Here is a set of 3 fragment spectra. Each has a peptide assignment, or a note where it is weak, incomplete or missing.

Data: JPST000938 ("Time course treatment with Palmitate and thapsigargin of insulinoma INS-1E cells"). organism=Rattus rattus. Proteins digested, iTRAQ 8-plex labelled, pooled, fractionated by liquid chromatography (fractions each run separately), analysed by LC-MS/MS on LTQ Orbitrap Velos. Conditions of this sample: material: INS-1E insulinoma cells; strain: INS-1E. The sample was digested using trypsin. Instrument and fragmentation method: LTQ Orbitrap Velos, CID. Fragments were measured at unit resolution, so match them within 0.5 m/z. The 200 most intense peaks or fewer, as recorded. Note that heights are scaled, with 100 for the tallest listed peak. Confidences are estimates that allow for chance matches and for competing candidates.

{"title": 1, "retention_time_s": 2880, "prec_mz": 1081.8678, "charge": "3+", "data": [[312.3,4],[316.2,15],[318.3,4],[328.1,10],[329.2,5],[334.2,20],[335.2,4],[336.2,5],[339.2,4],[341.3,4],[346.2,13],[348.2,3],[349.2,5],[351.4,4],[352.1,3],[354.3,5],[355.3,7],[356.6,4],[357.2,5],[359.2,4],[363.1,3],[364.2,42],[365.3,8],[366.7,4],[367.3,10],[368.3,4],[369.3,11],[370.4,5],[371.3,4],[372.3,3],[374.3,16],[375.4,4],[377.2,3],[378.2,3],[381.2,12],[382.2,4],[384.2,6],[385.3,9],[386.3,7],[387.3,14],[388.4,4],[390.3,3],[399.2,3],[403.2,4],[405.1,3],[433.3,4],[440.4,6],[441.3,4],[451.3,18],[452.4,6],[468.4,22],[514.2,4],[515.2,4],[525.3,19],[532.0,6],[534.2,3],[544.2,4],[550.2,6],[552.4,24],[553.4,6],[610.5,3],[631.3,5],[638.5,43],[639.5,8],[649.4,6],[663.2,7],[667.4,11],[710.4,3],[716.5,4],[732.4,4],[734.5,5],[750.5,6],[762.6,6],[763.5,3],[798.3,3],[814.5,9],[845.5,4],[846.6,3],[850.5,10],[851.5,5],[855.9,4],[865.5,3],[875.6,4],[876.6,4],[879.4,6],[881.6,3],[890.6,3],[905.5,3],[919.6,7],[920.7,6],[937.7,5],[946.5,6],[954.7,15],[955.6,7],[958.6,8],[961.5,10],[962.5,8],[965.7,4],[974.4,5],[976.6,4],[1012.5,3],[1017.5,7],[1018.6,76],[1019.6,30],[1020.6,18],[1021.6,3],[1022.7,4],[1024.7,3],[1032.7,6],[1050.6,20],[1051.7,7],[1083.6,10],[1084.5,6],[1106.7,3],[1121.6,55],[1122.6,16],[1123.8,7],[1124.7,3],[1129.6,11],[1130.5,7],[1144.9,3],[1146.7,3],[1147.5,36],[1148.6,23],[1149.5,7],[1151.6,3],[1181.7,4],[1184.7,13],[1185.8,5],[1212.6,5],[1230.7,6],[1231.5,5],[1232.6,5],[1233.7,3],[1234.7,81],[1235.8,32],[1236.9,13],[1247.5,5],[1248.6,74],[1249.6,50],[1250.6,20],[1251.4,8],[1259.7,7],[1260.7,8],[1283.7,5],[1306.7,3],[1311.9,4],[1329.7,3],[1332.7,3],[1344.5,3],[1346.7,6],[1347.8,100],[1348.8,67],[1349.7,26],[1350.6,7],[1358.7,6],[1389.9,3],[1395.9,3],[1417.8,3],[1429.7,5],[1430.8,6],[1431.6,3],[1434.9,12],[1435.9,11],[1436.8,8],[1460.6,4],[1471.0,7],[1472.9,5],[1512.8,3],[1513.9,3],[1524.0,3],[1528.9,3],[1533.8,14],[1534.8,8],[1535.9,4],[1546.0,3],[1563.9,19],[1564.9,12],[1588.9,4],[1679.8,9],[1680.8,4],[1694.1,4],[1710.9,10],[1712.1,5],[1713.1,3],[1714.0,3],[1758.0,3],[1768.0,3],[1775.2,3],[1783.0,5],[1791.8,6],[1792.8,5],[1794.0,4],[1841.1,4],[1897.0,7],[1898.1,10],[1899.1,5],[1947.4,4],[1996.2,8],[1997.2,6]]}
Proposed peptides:
1) [iTRAQ8plex]-YGLPDSLAILSEM[Oxidation]GEVTEGMM[Dioxidation]DTK[iTRAQ8plex] (confidence 50%)
2) [iTRAQ8plex]-YGLPDSLAILSEM[Oxidation]GEVTEGM[Dioxidation]MDTK[iTRAQ8plex] (confidence 35%)
Too few site-determining ions to place the modification firmly.
Ion assignments (top candidate): {"451.3": "y1 +K[iTRAQ8plex]", "552.4": "y2 +T", "667.4": "y3 +D", "334.2": "y3(2+)", "961.5": "y5 +MM[Dioxidation]", "1018.6": "y6 +G", "1147.5": "y7 +E", "1248.6": "y8 +T", "1533.8": "y11 +GEV", "468.4": "b1 +[iTRAQ8plex]-Y", "525.3": "b2 +G", "638.5": "b3 +L", "850.5": "b5 +PD", "1050.6": "b7 +SL", "1121.6": "b8 +A", "1234.7": "b9 +I", "1434.9": "b11 +LS", "1563.9": "b12 +E", "1710.9": "b13 +M[Oxidation]", "1768.0": "b14 +G", "1897.0": "b15 +E", "649.4": "y3-H2O", "1129.6": "y7-H2O", "1347.8": "b10 or y9", "452.4": "y1 iso1", "553.4": "y2 iso1", "639.5": "b3 iso1", "851.5": "b5 iso1", "1019.6": "y6 iso1", "1051.7": "b7 iso1", "1122.6": "b8 iso1", "1148.6": "y7 iso1", "1235.8": "b9 iso1", "1249.6": "y8 iso1", "1435.9": "b11 iso1", "1534.8": "y11 iso1", "1564.9": "b12 iso1", "1712.1": "b13 iso1", "1898.1": "b15 iso1"}

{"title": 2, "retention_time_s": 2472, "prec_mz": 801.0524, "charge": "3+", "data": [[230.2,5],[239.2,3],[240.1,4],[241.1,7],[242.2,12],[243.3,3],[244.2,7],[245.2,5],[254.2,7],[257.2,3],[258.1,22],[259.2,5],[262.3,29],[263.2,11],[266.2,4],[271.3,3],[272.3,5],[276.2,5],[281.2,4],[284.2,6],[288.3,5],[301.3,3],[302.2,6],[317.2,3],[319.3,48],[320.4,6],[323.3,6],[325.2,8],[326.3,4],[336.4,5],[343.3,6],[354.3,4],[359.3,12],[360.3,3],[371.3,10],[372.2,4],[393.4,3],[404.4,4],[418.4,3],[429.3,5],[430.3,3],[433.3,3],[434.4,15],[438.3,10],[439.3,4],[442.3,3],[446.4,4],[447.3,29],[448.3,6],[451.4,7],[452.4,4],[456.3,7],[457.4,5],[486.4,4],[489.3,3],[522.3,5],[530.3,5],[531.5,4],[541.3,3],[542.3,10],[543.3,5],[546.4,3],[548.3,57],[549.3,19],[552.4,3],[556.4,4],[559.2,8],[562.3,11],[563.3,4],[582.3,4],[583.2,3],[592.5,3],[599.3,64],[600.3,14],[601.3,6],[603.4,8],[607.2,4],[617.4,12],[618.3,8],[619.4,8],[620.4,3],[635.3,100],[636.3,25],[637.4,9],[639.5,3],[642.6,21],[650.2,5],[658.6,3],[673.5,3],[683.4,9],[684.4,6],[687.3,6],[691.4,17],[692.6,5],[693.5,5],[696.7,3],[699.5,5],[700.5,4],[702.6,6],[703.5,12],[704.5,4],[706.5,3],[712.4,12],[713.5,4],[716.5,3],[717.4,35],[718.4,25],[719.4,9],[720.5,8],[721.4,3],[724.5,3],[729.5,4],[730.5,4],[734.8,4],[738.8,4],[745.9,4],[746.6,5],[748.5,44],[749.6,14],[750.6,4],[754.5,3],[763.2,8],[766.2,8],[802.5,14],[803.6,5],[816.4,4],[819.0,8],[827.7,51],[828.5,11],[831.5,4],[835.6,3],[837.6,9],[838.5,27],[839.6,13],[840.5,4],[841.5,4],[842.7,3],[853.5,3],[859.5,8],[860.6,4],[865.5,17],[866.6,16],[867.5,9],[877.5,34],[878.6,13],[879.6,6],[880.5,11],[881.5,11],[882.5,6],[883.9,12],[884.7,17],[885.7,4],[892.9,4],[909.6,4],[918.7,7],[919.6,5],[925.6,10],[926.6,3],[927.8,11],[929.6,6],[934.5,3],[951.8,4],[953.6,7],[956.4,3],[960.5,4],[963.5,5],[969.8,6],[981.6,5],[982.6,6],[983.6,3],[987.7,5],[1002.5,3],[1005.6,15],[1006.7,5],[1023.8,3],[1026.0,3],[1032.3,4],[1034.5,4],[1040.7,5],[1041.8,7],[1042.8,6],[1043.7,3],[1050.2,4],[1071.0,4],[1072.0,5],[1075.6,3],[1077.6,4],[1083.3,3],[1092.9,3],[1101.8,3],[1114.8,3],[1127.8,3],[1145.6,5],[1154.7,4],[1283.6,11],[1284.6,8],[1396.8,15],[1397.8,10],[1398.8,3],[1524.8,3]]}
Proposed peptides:
1) [iTRAQ8plex]-EQEFSDNELQELSTQGSR (confidence 99%)
Ion assignments: {"262.3": "y2 +SR", "319.3": "y3 +G", "447.3": "y4 +Q", "548.3": "y5 +T", "635.3": "y6 +S", "748.5": "y7 +L", "877.5": "y8 +E", "1005.6": "y9 +Q", "434.4": "b1 +[iTRAQ8plex]-E", "562.3": "b2 +Q", "691.4": "b3 +E", "838.5": "b4 +F", "925.6": "b5 +S", "1040.7": "b6 +D", "1154.7": "b7 +N", "1283.6": "b8 +E", "642.6": "b8(2+)", "1396.8": "b9 +L", "1524.8": "b10 +Q", "763.2": "b10(2+)", "827.7": "b11(2+) +E", "883.9": "b12(2+) +L", "927.8": "b13(2+) +S", "617.4": "y6-H2O", "448.3": "y4 iso1", "549.3": "y5 iso1", "563.3": "b2 iso1", "636.3": "y6 iso1", "692.6": "b3 iso1", "749.6": "y7 iso1", "839.6": "b4 iso1", "878.6": "y8 iso1", "926.6": "b5 iso1", "1006.7": "y9 iso1", "1284.6": "b8 iso1", "1397.8": "b9 iso1"}

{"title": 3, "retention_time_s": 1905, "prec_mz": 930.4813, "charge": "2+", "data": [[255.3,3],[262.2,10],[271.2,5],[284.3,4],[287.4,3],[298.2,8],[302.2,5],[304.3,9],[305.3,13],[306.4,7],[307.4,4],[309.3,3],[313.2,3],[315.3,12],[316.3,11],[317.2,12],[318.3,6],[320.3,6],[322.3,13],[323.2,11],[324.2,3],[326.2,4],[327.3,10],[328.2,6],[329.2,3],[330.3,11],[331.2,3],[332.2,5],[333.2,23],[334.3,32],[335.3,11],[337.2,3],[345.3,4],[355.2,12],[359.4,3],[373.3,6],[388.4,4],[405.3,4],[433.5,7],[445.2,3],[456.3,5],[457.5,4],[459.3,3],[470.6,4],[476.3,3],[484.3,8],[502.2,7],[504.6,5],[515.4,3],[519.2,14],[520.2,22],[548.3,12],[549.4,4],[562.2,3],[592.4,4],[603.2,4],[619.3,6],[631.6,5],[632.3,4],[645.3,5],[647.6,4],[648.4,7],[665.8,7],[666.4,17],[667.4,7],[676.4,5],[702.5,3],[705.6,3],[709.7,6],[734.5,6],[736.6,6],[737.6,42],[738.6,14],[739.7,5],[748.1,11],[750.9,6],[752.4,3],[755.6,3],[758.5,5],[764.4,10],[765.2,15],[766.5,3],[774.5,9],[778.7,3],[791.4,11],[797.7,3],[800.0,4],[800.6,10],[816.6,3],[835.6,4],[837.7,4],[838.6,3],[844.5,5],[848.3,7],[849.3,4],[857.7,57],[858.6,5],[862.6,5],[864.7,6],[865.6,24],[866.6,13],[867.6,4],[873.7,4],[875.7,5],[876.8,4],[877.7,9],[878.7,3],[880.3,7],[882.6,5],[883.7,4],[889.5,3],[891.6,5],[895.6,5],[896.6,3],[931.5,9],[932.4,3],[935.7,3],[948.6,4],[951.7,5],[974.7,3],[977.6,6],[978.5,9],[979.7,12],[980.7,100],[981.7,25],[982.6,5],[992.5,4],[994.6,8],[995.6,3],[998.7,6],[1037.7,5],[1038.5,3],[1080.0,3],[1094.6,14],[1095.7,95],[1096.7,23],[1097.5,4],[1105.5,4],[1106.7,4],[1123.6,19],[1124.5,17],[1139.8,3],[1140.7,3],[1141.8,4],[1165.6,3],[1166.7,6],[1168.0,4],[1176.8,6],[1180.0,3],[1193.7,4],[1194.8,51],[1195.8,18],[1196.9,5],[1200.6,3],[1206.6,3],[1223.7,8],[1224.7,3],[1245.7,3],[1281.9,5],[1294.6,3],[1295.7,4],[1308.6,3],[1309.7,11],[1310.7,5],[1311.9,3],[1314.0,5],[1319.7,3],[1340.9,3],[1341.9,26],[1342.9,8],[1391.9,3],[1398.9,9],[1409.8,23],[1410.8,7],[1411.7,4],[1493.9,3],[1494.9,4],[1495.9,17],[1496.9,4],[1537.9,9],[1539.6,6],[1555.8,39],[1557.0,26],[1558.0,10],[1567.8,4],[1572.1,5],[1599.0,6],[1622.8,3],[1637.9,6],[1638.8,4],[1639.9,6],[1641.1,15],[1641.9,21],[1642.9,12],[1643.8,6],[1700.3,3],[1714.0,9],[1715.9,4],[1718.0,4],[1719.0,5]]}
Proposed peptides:
1) [iTRAQ8plex]-K[iTRAQ8plex]QN[Deamidated]DVFGEADQ (confidence 90%)
2) [iTRAQ8plex]-K[iTRAQ8plex]Q[Deamidated]NDVFGEADQ (confidence 5%)
Too few site-determining ions to place the modification firmly.
Ion assignments (top candidate): {"262.2": "y2 +DQ", "333.2": "y3 +A", "519.2": "y5 +GE", "666.4": "y6 +F", "1123.6": "y10", "737.6": "b1 +[iTRAQ8plex]-K[iTRAQ8plex]", "865.6": "b2 +Q", "980.7": "b3 +N[Deamidated]", "1095.7": "b4 +D", "1194.8": "b5 +V", "1341.9": "b6 +F", "1398.9": "b7 +G", "1599.0": "b9 +EA", "1714.0": "b10 +D", "857.7": "b10(2+)", "315.3": "y3-H2O", "502.2": "y5-NH3", "978.5": "y9-NH3", "1105.5": "y10-H2O", "1176.8": "b5-H2O", "837.7": "a2", "667.4": "y6 iso1", "738.6": "b1 iso1", "866.6": "b2 iso1", "981.7": "b3 iso1", "1096.7": "b4 iso1", "1124.5": "y10 iso1", "1195.8": "b5 iso1", "1342.9": "b6 iso1"}